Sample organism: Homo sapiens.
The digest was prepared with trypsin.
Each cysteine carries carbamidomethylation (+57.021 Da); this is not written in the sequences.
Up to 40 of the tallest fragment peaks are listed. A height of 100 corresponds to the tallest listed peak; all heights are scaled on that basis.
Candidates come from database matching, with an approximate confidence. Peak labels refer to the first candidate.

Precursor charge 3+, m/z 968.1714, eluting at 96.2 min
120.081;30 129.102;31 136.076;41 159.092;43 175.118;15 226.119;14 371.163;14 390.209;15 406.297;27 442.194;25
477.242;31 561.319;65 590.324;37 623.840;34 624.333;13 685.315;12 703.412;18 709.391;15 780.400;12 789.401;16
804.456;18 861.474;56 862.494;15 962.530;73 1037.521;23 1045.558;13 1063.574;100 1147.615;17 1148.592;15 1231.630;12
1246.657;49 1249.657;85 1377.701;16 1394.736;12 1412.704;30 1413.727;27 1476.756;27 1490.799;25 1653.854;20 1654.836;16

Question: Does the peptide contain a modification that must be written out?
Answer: Modifications to report: none.

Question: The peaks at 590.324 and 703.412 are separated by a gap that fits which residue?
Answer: The match is leucine or isoleucine (L/I): gap 113.088, residue mass 113.084.

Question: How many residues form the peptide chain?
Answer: The peptide has 25 residues.

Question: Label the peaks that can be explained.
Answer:
mz,ion
175.12,y1 +R
390.21,y3 +SQ
477.24,y4 +S
590.32,y5 +I
703.41,y6 +I
804.46,y7 +T
861.47,y8 +G
962.53,y9 +T
1063.57,y10 +T
1249.66,y11 +W
1412.70,y12 +Y
1147.62,b10
1246.66,b11 +V
623.84,b11 2+
1377.70,b12 +M
1490.80,b13 +L
1653.85,b14 +Y
1045.56,y10-H2O
1231.63,y11-H2O
1148.59,b20-NH3 2+
120.08,immonium F
136.08,immonium Y
159.09,immonium W

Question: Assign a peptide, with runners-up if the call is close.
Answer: KFSLDDLLTNVMLYWTTGTIISSQR
Est. probability: 99%